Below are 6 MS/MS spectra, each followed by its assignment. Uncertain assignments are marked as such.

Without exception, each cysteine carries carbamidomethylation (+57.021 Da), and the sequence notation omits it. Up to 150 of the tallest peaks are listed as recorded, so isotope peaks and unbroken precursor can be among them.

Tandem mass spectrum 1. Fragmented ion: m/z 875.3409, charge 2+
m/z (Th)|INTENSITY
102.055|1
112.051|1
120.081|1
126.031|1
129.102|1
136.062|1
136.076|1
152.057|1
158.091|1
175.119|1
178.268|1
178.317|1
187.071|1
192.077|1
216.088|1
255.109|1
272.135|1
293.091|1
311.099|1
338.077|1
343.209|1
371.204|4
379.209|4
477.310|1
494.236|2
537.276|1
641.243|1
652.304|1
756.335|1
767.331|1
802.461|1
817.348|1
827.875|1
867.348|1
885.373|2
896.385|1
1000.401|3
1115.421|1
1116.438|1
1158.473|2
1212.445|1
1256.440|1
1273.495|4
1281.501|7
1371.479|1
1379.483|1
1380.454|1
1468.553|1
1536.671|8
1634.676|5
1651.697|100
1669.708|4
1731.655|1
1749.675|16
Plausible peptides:
#1 DRVPS[+79.9663]DDEFDDFGR [0.90]
Modified residues: phosphorylation on S5
Error: -0.4 ppm
Residues the ladder does not order: D1-R2, P4-S5, F9-D10, F12-G13
Interpreted peaks: 102.06 (imm(E)); 120.08 (imm(F)); 158.09 (y1-17); 175.12 (y1); 255.11 (b2-17); 272.14 (b2); 343.21 (a3); 371.20 (b3); 379.21 (y3); 494.24 (y4); 537.28 (b5-98); 652.30 (b6-98); 756.34 (y6); 767.33 (b7-98); 885.37 (y7); 1000.40 (y8); 1115.42 (y9); 1158.47 (b10-98); 1256.44 (b10); 1273.50 (b11-98); 1281.50 (y11-98); 1371.48 (b11); 1379.48 (y11); 1536.67 (y13-98); 1749.68 (p)

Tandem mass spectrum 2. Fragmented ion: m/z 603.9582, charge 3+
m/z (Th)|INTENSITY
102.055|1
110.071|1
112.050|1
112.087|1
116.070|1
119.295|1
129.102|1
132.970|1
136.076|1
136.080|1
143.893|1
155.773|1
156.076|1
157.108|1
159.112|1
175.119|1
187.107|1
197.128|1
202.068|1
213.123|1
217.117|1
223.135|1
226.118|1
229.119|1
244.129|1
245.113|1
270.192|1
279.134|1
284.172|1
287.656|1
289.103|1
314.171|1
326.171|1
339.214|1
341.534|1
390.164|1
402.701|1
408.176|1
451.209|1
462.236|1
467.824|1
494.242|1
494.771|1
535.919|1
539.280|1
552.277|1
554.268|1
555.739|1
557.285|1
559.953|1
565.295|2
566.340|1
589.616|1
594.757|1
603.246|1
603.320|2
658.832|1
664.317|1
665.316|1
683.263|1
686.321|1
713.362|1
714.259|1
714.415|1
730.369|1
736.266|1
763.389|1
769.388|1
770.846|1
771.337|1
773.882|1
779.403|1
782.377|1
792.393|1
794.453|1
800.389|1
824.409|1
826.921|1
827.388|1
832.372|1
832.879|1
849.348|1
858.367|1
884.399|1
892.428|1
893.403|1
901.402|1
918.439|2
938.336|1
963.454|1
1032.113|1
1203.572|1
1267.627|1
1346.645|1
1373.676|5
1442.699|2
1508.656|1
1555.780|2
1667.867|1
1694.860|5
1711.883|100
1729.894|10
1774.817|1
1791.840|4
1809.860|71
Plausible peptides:
#1 RLS[+79.9663]GIGVENTEENRR [0.90]
Modified residues: phosphorylation on S3
Error: -0.1 ppm
From protein: Fructose-bisphosphate aldolase (A0A913WT73)
Residues the ladder does not order: N13-R14
Interpreted peaks: 102.06 (imm(E)); 112.09 (imm(R-17)); 157.11 (y1-18); 175.12 (y1); 223.14 (y3^2+); 270.19 (b2); 287.66 (y4^2+); 339.21 (b3-98); 402.70 (y6^2+); 451.21 (y7-17^2+); 554.27 (b10^2+); 557.29 (y4-17); 566.34 (b6-98); 658.83 (y11^2+); 664.32 (b6); 686.32 (y5-17); 763.39 (b7); 769.39 (b14-98^2+); 770.85 (y13^2+); 794.45 (b8-98); 827.39 (y14^2+); 892.43 (b8); 901.40 (y7-17); 918.44 (y7); 1203.57 (y10); 1267.63 (b12-98); 1373.68 (y12); 1442.70 (y13-98); 1555.78 (y14-98); 1809.86 (p)

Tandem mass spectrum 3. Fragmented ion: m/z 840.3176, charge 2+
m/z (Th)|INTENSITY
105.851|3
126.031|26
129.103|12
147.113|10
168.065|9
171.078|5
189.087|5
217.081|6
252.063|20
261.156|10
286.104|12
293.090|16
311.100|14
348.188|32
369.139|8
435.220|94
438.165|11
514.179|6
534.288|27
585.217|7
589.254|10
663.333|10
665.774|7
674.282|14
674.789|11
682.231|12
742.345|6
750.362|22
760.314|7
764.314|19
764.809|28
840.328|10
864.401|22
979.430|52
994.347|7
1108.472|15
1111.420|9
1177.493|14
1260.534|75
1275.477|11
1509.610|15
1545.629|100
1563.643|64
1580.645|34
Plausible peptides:
#1 ESSTS[+79.9663]EDNSEVSSNK [0.98]
Modified residues: phosphorylation on S5
Error: -0.0 ppm
From protein: Srp40 C-terminal domain-containing protein (A0A913XHT7)
Residues the ladder does not order: E1-S2, S3-T4
Interpreted peaks: 129.10 (y1-18); 147.11 (y1); 189.09 (a2); 217.08 (b2); 261.16 (y2); 286.10 (b3-18); 348.19 (y3); 435.22 (y4); 534.29 (y5); 589.25 (y11-98^2+); 663.33 (y6); 750.36 (y7); 864.40 (y8); 979.43 (y9); 1108.47 (y10); 1177.49 (y11-98); 1275.48 (y11)

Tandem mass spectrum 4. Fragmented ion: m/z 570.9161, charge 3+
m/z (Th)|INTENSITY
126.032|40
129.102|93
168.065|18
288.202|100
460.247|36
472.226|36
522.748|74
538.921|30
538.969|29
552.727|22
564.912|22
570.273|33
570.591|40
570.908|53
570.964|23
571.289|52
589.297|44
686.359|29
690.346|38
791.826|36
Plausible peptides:
#1 KHKTS[+79.9663]DDETEGDLR [0.65]
#2 KHKT[+79.9663]SDDETEGDLR [0.25]
The site of the modification is ambiguous.
From protein: Uncharacterized protein (A0A913YK66)
Interpreted peaks (best match): 288.20 (y2); 552.73 (b9-18^2+); 564.91 (p-18^3+); 589.30 (y5); 690.35 (y6); 791.83 (y13^2+)

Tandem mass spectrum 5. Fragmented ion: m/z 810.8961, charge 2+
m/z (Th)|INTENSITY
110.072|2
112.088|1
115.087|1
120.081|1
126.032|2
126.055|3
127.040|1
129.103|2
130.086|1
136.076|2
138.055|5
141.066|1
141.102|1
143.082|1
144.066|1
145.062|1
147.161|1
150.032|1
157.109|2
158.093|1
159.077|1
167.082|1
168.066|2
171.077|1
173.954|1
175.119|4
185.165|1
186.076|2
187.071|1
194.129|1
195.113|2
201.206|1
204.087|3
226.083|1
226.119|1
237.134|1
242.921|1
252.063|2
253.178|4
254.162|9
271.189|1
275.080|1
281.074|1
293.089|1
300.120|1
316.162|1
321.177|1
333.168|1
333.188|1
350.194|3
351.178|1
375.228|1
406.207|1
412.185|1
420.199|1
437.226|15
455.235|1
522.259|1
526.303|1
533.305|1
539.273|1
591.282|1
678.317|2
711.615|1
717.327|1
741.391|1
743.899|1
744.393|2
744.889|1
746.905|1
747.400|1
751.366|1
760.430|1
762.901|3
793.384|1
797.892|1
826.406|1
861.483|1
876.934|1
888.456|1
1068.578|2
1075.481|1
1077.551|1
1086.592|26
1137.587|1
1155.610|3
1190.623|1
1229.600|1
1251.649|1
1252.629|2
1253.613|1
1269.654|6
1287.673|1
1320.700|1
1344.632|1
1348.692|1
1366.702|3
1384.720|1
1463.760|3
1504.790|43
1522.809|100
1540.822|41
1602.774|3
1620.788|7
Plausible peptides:
#1 RPNS[+79.9663]PQTNLSISAR [0.90]
Modified residues: phosphorylation on S4
Error: -0.3 ppm
From protein: Uncharacterized protein (A0A913WZJ0)
Residues the ladder does not order: R1-P2, N3-S4, P5-Q6, N8-L9, S10-I11, S12-A13
Interpreted peaks: 112.09 (imm(R-17)); 157.11 (y1-18); 158.09 (y1-17); 175.12 (y1); 237.13 (b2-17); 254.16 (b2); 316.16 (y3-17); 333.19 (y3); 350.19 (b3-18); 351.18 (b3-17); 437.23 (b4-98); 533.31 (y5); 539.27 (b10-98^2+); 760.43 (y7); 861.48 (y8); 1068.58 (y10-18); 1077.55 (b10-98); 1086.59 (y10); 1155.61 (y11-98); 1190.62 (b11-98); 1269.65 (y12-98); 1348.69 (b13-98); 1366.70 (y13-98); 1620.79 (p)

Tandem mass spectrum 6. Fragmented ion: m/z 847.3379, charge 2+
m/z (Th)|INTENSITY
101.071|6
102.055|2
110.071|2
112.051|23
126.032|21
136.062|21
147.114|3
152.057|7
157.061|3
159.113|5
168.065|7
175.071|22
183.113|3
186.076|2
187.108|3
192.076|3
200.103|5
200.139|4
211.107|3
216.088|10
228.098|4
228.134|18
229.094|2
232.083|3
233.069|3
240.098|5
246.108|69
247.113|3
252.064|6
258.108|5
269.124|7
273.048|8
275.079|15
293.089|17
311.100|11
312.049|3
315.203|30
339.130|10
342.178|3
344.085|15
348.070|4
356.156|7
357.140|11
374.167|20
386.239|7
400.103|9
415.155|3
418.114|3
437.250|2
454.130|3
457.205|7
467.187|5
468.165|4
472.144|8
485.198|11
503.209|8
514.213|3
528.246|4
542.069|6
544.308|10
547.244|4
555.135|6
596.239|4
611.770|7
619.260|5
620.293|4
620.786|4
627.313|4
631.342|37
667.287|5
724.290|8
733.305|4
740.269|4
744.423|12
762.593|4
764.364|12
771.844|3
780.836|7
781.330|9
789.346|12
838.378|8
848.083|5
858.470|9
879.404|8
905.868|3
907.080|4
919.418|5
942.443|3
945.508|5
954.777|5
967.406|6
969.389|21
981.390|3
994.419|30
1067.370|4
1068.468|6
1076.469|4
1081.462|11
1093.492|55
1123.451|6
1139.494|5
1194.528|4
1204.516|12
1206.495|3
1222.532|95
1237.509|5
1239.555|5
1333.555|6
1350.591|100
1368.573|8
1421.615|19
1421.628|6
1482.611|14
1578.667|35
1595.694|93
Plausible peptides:
#1 INNDAVHDDVEQAS[+79.9663]S [0.98]
Modified residues: phosphorylation on S14
Error: -0.9 ppm
From protein: Lethal giant larvae (A0A913X5M9)
Residues the ladder does not order: I1-N2, S14-S15
Interpreted peaks: 101.07 (imm(Q)); 102.06 (imm(E)); 110.07 (imm(H)); 175.07 (y2-98); 200.10 (int. QA); 200.14 (a2); 211.11 (b2-17); 228.13 (b2); 229.09 (int. NN); 240.10 (int. EQ-18); 246.11 (y3-98); 247.11 (y3-98 13C); 258.11 (int. EQ); 273.05 (y2); 342.18 (b3); 344.09 (y3); 374.17 (y4-98); 415.16 (int. NNDA); 454.13 (y4-18); 457.21 (b4); 467.19 (int. VHDD); 472.14 (y4); 485.20 (y9-98^2+); 503.21 (y5-98); 528.25 (b5); 547.24 (b10^2+); 611.77 (b11^2+); 627.31 (b6); 667.29 (b12-17^2+); 764.36 (b7); 969.39 (y9-98); 994.42 (b9); 1067.37 (y9); 1068.47 (y10-98); 1076.47 (b10-17); 1093.49 (b10); 1139.49 (y11-98); 1204.52 (b11-18); 1222.53 (b11); 1333.56 (b12-17); 1350.59 (b12); 1368.57 (y13-98); 1421.63 (b13); 1482.61 (y14-98)

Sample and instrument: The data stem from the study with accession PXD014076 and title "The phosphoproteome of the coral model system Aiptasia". This sample is of Exaiptasia diaphana origin. Phosphoproteomics of the sea anemone Aiptasia comparing aposymbiotic (symbiont-free) and symbiotic anemones. Urea lysis, FASP trypsin/Lys-C digestion, high pH reversed-phase fractionation, TiO2 phosphopeptide enrichment, nanoLC on C18 with Q Exactive HF (DDA) or Orbitrap Fusion Lumos (DIA). The digesting enzyme was trypsin. Processing: isotope clusters collapsed and converted to charge 1; other peaks left as measured.